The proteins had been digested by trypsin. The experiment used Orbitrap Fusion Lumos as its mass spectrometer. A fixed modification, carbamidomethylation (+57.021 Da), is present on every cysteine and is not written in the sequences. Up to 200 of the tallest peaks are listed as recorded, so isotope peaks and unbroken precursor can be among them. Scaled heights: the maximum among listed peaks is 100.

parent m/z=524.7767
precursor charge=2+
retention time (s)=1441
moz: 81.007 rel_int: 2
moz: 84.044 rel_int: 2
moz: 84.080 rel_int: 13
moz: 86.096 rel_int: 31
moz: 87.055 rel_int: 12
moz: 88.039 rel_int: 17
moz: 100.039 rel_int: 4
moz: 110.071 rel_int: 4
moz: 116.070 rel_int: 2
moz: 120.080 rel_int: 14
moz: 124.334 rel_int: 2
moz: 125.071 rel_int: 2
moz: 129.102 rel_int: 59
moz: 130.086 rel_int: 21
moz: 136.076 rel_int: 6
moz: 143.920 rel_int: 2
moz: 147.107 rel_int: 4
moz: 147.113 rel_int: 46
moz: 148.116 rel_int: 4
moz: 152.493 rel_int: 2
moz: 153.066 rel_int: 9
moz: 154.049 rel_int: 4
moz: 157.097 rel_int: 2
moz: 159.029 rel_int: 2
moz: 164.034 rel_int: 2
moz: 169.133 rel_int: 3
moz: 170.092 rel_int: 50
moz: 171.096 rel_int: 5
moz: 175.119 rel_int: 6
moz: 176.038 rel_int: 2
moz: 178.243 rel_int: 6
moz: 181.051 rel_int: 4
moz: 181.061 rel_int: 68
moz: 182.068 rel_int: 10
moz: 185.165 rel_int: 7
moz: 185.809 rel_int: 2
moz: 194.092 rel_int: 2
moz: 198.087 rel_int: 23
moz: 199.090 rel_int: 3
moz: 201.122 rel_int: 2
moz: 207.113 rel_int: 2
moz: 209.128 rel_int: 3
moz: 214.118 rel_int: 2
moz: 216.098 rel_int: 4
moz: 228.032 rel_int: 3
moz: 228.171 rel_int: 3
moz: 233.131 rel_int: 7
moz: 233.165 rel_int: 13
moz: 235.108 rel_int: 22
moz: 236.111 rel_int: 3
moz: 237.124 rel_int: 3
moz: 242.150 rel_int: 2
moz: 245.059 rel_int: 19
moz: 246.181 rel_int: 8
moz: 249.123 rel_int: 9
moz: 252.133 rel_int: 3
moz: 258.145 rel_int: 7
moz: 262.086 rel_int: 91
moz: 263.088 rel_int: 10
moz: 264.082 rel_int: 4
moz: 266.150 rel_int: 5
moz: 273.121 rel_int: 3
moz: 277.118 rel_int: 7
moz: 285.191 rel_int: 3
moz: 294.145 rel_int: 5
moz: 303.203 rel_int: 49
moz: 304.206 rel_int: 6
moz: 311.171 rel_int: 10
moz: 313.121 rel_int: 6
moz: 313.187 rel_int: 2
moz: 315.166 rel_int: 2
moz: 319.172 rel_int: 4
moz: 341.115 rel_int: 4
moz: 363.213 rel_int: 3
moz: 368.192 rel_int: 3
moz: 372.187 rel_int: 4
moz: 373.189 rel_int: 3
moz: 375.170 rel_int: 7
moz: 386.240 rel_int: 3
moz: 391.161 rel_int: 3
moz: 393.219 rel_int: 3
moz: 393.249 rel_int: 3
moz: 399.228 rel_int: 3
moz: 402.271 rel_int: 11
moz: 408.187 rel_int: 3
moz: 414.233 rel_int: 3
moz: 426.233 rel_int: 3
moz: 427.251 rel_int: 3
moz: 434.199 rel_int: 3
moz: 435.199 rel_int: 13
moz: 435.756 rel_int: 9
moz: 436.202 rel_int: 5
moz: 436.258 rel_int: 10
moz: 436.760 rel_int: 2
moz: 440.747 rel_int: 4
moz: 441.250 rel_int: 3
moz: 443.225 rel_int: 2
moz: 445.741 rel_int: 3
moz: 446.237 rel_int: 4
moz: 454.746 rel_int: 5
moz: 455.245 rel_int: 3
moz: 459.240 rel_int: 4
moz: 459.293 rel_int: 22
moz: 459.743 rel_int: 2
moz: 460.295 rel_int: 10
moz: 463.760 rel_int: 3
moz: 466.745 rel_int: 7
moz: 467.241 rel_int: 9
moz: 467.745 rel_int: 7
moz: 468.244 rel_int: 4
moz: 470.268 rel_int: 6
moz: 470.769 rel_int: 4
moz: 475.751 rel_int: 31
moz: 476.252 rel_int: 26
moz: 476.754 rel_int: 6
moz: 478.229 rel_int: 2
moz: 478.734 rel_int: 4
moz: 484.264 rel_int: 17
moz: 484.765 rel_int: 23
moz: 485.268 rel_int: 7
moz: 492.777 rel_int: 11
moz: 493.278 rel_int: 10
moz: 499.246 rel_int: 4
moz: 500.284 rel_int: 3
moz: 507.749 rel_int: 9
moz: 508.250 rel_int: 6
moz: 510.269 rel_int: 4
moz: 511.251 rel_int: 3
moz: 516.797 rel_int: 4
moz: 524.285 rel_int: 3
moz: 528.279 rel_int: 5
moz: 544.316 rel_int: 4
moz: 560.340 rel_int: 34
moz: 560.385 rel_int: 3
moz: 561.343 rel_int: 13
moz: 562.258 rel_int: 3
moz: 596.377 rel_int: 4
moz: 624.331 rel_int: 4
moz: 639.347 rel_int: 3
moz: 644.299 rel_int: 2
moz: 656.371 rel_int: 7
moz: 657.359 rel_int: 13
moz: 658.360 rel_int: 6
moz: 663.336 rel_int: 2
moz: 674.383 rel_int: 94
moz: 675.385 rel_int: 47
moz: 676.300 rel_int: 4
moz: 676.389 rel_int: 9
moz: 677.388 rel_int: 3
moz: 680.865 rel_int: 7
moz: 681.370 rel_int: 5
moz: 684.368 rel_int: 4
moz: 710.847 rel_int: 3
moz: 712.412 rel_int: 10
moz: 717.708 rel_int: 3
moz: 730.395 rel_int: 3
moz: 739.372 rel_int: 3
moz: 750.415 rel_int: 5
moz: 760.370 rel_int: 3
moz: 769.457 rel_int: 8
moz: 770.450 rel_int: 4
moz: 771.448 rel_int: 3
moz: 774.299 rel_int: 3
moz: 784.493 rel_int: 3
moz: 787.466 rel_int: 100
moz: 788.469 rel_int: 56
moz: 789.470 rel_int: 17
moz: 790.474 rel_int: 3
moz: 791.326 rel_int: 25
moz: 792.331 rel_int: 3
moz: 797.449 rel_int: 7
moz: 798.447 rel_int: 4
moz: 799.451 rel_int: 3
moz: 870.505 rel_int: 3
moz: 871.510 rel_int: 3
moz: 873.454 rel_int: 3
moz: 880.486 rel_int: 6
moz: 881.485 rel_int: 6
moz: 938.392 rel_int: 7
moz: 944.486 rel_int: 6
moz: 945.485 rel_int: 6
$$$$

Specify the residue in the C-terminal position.
Lysine, i.e. K.

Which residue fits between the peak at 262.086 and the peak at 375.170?
For a gap of 113.084, the match is leucine or isoleucine (L/I), with residue mass 113.084.

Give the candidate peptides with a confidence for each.
NM[+15.9949]LNTGVGVK
Confidence: very high, 99%
Could also be: none close

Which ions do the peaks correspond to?
ion	m/z
imm. K-NH3	84.080
imm. L/I	86.096
a1	87.055
y1-H2O	129.102
y1-NH3	130.086
y1	147.113
y1+i	148.116
int(GV)	157.097
b2-CH4SO	198.087
b2-CH4SO+i	199.090
int(GVG)	214.118
int(NT)	216.098
y2-H2O	228.171
b2-NH3	245.059
y2	246.181
int(TGV)	258.145
b2	262.086
b2+i	263.088
int(NTG)	273.121
y3-H2O	285.191
y3	303.203
y3+i	304.206
b3-CH4SO	311.171
int(GVGV)	313.187
int(TGVG)	315.166
int(NTGV)	372.187
b3	375.170
y4	402.271
y9-NH3^2	459.240
y5	459.293
y9-NH3^2+i	459.743
y5+i	460.295
precursor-CH4SO^2	492.777
precursor-CH4SO^2+i	493.278
y6	560.340
y6+i	561.343
y7-H2O	656.371
y7-NH3	657.359
y7-NH3+i	658.360
y7	674.383
y7+i	675.385
y7+2i	676.389
y7+3i	677.388
b8-CH4SO	739.372
y8-H2O	769.457
y8	787.466
y8+i	788.469
y8+2i	789.470
y8+3i	790.474
y9-CH4SO	870.505
y9-CH4SO+i	871.510

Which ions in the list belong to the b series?
b2 and b3.